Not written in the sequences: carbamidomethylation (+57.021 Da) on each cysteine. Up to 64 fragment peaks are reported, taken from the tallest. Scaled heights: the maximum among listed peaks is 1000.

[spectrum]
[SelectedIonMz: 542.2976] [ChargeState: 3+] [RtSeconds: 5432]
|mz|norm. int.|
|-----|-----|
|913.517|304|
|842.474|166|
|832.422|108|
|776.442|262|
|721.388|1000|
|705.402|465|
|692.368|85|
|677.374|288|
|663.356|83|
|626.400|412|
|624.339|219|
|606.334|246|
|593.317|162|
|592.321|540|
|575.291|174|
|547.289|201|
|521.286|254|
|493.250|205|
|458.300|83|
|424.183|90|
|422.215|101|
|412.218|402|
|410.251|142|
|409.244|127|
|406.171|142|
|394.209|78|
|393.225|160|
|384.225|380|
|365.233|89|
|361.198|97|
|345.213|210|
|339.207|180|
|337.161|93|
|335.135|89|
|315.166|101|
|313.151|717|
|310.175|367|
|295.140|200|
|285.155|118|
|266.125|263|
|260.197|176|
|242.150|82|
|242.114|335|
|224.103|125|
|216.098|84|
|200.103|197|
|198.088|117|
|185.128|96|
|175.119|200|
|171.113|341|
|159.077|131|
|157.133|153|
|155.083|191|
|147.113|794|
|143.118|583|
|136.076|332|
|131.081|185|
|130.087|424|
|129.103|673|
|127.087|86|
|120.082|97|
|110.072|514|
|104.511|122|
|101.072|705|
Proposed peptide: VGVHQALAQPGSAVYK (99%)
Formula: C73H117N21O21
Intensity explained: 69%
Backbone bonds with an ion: 10 of 15
Protein match: Putrescine 2-hydroxylase (put2H, A0A0H3LKV3)
Position in protein: 282-297
Organism: Bordetella bronchiseptica
Precursor neutral mass: 1623.871 Da
Stretches of unproven order: V1-H4, G11-A13
Fragment ions: y(1)+ (147.113), y(2)+ (310.175), y(3)+ (409.244), y(6)+ (624.339), y(7)+ (721.388), y(7)++ (361.198), b(4)+ (393.225), b(5)+ (521.286), b(6)+ (592.321), b(7)+ (705.402), b(8)+ (776.442), y(1)-NH3+ (130.087), y(8)-NH3+ (832.422), b(6)-NH3+ (575.291), a(2)+ (129.103), a(4)+ (365.233), internal PG-CO (127.087), internal SA-CO (131.081), internal PG (155.083), internal AL-CO (157.133), internal SA (159.077), internal AL (185.128), internal GSA-H2O (198.088), internal QA (200.103), internal GSA (216.098), internal PGS-H2O (224.103), internal PGS (242.114), internal HQ (266.125), internal PGSA (313.151), internal GSAV (315.166), internal HQA (337.161), internal QALA (384.225), internal PGSAV (412.218), internal GVHQ (422.215), imm Q (101.072), imm H (110.072), imm Y (136.076)
Likely interfering peptide: AVASEPAVAIR (2+), giving b(2)+ (171.113), y(1)+ (175.119), b(3)+ (242.150), y(6)+ (626.400), y(8)+ (842.474), y(9)+ (913.517)

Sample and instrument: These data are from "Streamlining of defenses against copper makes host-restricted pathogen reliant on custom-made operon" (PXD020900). Sample origin: Bordetella bronchiseptica. Conditions of this sample: material: cells; medium: Stainer-Scholte medium. Digestion protease: trypsin. Instrument used: Q Exactive.